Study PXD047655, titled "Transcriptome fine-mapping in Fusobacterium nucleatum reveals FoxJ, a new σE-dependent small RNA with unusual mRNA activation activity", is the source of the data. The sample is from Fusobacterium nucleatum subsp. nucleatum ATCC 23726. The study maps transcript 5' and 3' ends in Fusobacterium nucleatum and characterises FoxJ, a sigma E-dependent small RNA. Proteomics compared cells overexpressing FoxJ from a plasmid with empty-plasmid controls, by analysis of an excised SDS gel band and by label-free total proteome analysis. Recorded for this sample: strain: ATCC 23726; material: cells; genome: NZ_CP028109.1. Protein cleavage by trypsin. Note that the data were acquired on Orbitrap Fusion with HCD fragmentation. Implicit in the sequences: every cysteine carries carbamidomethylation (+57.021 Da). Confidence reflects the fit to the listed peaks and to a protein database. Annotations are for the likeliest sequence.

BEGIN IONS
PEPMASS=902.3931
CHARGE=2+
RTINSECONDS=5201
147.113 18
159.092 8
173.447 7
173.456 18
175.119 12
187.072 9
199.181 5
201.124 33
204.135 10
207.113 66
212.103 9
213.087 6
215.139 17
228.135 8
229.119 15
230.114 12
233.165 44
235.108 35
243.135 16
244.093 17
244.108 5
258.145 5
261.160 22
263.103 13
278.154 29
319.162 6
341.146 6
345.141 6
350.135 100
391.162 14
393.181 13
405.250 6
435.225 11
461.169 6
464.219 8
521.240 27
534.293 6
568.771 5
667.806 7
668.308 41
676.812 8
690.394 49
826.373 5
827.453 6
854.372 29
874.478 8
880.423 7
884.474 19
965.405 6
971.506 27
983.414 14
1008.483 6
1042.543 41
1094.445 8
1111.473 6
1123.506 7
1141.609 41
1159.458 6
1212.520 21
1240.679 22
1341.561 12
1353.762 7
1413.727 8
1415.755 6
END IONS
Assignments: y1 147.113, int EG 187.072, int DI-CO 201.124, a2 207.113, int TQ-H2O 212.103, int IE-CO 215.139, int DI 229.119, int TQ 230.114, b2 235.108, int IE 243.135, int GAD 244.093, int FD 263.103, y2 278.154, b3 350.135, int GEFG 391.162, y3 393.181, y4 464.219, y5 521.240, y6 668.308, y8 854.372, y9-H2O 965.405, y9 983.414, y10-NH3 1094.445, y10 1111.473, y11 1212.520, y12 1341.561
Candidate sequences:
* SFDIETQEGEFGADMK | confident
Modifications: none | Chemical formula: C77H114N18O30S | Intensity explained: 55% | Cleavages seen: 13 of 15 | Source protein: D-aminoacyl-tRNA deacylase (dtd, Q8RGF0) | Location: 115-130 | Organism: Fusobacterium nucleatum | Measured neutral mass: 1802.772 Da | Residues the ladder does not order: S1-F2, G9-E10
Another precursor seems to contribute: KYLENMTQDQTLVVASGHPTGLFR/3 at m/z 902.46, with y1 175.119, b3 405.250, b4 534.293, y6 690.394, y7 827.453, b7 880.423, y8 884.474, y9 971.506, b8 1008.483, y10 1042.543, b9 1123.506, y11 1141.609, y12 1240.679, y13 1353.762